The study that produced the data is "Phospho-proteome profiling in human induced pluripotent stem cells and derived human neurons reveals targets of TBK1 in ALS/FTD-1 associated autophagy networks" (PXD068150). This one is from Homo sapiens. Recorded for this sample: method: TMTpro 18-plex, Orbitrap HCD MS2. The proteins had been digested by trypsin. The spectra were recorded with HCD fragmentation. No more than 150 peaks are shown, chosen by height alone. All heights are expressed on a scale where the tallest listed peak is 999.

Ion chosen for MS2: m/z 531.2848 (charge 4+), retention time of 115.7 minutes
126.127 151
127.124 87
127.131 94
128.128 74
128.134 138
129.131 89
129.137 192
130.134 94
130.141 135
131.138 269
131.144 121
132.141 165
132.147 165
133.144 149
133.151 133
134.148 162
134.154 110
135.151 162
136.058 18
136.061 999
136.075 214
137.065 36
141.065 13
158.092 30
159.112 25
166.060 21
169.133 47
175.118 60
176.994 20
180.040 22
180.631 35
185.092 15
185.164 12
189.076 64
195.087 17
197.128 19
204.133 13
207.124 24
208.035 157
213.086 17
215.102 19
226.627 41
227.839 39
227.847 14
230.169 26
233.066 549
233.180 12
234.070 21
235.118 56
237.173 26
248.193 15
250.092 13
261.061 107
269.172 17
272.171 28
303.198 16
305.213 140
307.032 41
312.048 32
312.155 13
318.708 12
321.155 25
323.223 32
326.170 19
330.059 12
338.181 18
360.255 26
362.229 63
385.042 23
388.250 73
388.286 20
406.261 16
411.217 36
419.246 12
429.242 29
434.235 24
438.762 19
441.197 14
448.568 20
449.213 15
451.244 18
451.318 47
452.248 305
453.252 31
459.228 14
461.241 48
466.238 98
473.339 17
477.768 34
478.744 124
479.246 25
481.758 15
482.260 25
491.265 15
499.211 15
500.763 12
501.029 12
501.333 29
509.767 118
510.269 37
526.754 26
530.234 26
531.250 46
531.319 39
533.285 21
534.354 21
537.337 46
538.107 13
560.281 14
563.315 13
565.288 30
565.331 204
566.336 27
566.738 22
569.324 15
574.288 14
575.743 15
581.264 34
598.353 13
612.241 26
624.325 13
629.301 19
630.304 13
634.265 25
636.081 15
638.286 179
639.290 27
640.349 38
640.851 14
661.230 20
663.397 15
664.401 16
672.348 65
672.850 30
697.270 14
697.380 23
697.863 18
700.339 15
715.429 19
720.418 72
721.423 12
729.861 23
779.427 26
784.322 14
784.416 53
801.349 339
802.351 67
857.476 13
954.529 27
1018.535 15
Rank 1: [TMTpro]-M[Oxidation]IVDPVEPHGEM[Oxidation]K[TMTpro]
Estimated confidence: high
Close rivals: -
Calculated mass: 2121.1095 Da; Bond coverage: 10 of 12; Protein match: Transcription intermediary factor 1-beta (TRIM28, Q13263); Protein positions: 378-390; Protein's organism: Homo sapiens; Observed mass: 2121.110 Da
Interpreted peaks: y1 = 451.318 | y2 = 598.353 | y4 = 784.416 | y5(2+) = 461.241 | y6 = 1018.535 | y6(2+) = 509.767 | y7(2+) = 574.288 | y9(2+) = 672.348 | y9(3+) = 448.568 | y10(2+) = 729.861 | b1 = 452.248 | b2 = 565.331 | b3 = 664.401 | b4 = 779.427 | y2-CH4SO = 534.354 | y3-CH4SO = 663.397 | y4-CH4SO = 720.418 | y5-CH4SO = 857.476 | y5-CH4SO(2+) = 429.242 | y6-CH4SO = 954.529 | y6-CH4SO(2+) = 477.768 | y6-H2O(2+) = 500.763 | y7-H2O(2+) = 565.288 | y9-CH4SO(2+) = 640.349 | y10-CH4SO(2+) = 697.863 | b2-CH4SO = 501.333 | b4-CH4SO = 715.429 | a2 = 537.337 | tag ion = 305.213 | reporter = 126.127 | reporter = 127.124 | reporter = 127.131 | reporter = 128.128 | reporter = 128.134 | reporter = 129.131 | reporter = 129.137 | reporter = 130.134 | reporter = 130.141 | reporter = 131.138 | reporter = 131.144 | reporter = 132.141 | reporter = 132.147 | reporter = 133.144 | reporter = 133.151 | reporter = 134.148 | reporter = 134.154 | reporter = 135.151 | b1+i = 453.252 | y6(2+)+i = 510.269 | b2+i = 566.336 | y9-CH4SO(2+)+i = 640.851 | y9(2+)+i = 672.850 | y4-CH4SO+i = 721.423